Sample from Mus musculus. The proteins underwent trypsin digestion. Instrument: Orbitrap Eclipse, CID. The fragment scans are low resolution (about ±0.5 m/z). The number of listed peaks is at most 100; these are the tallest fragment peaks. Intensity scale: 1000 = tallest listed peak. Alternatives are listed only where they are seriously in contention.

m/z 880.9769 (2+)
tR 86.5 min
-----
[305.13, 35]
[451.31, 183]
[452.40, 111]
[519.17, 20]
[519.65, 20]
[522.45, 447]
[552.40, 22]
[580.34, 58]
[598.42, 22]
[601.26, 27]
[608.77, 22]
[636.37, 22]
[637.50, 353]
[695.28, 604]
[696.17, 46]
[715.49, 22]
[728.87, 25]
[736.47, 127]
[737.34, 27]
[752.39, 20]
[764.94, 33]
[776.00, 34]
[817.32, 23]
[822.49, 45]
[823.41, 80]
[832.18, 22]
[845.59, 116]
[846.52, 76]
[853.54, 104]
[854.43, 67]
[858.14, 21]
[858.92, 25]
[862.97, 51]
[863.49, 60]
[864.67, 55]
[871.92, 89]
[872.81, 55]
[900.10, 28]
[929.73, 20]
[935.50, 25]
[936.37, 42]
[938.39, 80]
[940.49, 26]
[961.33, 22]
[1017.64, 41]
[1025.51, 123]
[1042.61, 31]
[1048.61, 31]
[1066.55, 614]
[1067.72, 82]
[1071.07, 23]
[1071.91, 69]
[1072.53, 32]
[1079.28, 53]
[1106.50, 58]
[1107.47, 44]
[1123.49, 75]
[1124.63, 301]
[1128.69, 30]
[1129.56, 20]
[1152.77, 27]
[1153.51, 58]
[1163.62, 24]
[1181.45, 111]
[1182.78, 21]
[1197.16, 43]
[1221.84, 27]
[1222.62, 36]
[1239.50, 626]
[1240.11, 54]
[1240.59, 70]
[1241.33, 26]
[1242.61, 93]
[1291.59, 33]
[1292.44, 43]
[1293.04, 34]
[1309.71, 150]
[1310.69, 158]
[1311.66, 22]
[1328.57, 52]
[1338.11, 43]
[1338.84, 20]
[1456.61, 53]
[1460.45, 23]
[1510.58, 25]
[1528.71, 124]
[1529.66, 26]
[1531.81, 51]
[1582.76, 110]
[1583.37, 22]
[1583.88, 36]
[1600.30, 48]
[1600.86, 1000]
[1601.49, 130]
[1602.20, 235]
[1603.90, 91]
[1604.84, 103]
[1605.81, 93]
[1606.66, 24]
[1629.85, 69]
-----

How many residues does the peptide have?
A total of 10 residues.

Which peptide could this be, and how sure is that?
(tmtpro)-FQDWGSVDAK(tmtpro)
Conf.: confident, 99%

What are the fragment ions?
451.31  y1
522.45  y2
552.40  a2
580.34  b2
637.50  y3
695.28  b3
696.17  b3 13C
736.47  y4
737.34  y4 13C
823.41  y5
853.54  a4
871.92  prec-H2O++
938.39  b5
1025.51  b6
1048.61  y7-H2O
1066.55  y7
1067.72  y7 13C
1106.50  b7-H2O
1124.63  b7
1163.62  y8-H2O
1181.45  y8
1222.62  b8-NH3
1239.50  b8
1291.59  y9-H2O
1309.71  y9
1310.69  b9
1311.66  b9 13C

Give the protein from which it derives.
Gamma-crystallin C (Crygc, Q61597), residues 154 to 163.

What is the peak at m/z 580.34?
The peak at m/z 580.34 is the ion b2, which here means the first 2 residues (FQ), charge 1+.

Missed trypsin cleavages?
No missed sites.